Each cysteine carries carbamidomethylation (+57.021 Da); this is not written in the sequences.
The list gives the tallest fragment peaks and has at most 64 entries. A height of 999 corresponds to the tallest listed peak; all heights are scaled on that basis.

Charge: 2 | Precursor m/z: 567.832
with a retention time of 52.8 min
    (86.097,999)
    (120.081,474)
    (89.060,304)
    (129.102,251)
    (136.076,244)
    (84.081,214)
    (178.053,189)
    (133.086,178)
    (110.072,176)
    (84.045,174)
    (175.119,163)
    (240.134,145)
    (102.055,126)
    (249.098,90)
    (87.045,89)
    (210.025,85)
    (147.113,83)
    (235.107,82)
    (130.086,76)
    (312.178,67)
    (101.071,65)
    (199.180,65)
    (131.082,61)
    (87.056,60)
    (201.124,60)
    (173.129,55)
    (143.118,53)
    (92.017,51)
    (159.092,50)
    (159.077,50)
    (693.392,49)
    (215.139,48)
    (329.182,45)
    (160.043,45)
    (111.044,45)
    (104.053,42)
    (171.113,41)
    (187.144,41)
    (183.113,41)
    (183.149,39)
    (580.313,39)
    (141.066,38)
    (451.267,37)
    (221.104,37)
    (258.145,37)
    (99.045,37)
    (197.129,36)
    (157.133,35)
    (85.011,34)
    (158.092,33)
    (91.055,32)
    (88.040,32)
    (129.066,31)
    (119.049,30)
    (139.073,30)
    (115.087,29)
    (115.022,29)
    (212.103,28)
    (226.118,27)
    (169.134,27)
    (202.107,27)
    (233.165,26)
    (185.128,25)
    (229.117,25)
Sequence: GTVAILEYLR
Certainty: 99%
Elemental formula: C52H87N13O15
Matched intensity: 37%
Bonds covered: 7 of 9
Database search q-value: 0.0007
Precursor neutral mass: 1133.649 Da
Order taken from the database: G1-T2, Y8-L9
Peak identities:
- y1, 175.12
- y3, 451.27
- y4, 580.31
- y5, 693.39
- b2, 159.08
- b3, 258.15
- b4, 329.18
- y1-NH3, 158.09
- b2-H2O, 141.07
- b3-H2O, 240.13
- a2, 131.08
- E-H2O immonium, 84.05
- L/I immonium, 86.10
- E immonium, 102.06
- Y immonium, 136.08

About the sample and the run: The sample is from Xenopus laevis. Experimental condition: material: oocyte lysate, cross-linked, size-exclusion void-volume fractions; time: stage II oocyte. Protease: trypsin. Measurements were performed with Q Exactive as the instrument.